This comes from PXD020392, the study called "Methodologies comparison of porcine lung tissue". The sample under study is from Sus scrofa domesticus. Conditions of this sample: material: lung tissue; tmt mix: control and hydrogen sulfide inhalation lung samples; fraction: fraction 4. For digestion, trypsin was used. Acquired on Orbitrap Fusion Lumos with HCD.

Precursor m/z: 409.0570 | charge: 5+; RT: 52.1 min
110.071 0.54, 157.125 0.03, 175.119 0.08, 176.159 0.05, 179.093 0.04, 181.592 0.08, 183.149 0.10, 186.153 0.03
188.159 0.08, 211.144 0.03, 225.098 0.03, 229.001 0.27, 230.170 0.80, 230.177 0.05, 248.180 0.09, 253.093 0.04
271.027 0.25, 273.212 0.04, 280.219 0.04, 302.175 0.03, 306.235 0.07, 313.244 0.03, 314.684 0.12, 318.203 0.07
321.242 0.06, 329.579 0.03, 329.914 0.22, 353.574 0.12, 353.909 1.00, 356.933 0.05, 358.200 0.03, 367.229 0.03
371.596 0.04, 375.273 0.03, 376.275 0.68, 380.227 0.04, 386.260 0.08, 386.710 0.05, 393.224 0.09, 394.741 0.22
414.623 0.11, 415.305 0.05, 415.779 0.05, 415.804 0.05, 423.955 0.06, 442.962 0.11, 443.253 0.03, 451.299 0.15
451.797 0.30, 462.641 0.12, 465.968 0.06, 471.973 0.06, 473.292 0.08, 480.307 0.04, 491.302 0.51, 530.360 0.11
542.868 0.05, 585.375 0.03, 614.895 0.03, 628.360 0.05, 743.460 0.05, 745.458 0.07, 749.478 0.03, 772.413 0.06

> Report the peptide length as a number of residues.
Residues: 10.

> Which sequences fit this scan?
  (+229.16)-K(+229.16)K(+229.16)DPIGSHDK(+229.16) [very strong, 99%]

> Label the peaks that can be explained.
y1 (376.275), y2 (491.302), y3 (628.360), y3(2+) (314.684), y4(2+) (358.200), y5 (772.413), y5(2+) (386.710), y6(2+) (443.253), b3(2+) (530.360), b3(3+) (353.909), b4(3+) (386.260), b5(3+) (423.955), b6(3+) (442.962), b7(3+) (471.973), y2-H2O (473.292), PI-CO internal (183.149), PI internal (211.144), SH internal (225.098), HD internal (253.093), Imm-H (110.071), tag ion (230.170)

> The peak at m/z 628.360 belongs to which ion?
The peak at m/z 628.360 comes from y3, that is, the last 3 residues (HDK), charge 1+.

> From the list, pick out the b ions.
b3, b4, b5, b6 and b7.

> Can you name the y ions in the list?
y1, y2, y3, y4, y5 and y6.

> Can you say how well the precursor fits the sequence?
We calculate m/z 409.0573, so the error is -0.8 ppm.